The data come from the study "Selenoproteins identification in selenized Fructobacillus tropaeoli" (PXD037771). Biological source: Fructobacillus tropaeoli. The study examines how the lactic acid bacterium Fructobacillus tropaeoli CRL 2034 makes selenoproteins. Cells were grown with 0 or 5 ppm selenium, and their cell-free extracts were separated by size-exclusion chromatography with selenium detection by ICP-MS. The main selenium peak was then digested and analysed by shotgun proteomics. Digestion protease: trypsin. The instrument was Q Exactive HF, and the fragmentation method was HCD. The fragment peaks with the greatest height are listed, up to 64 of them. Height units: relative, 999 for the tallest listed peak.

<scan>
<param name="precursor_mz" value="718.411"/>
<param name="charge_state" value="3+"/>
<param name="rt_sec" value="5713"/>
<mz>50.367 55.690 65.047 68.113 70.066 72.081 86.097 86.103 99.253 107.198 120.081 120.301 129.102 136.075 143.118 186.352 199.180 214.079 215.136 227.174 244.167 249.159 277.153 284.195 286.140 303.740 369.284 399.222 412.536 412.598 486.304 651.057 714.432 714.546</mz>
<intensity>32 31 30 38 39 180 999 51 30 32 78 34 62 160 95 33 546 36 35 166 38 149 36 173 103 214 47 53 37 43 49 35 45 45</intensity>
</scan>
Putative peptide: IIGIDLGTTNSAVAVLEGGKPK (prob. 0.60)
Observed mass: 2152.211 Da
Ions assigned: 244.167: y2 | 486.304: y5 | 227.174: b2 | 284.195: b3 | 129.102: y1-H2O | 199.180: a2 | 286.140: GID internal | 399.222: IGID internal | 70.066: imm(P) | 72.081: imm(V) | 86.097: imm(L/I)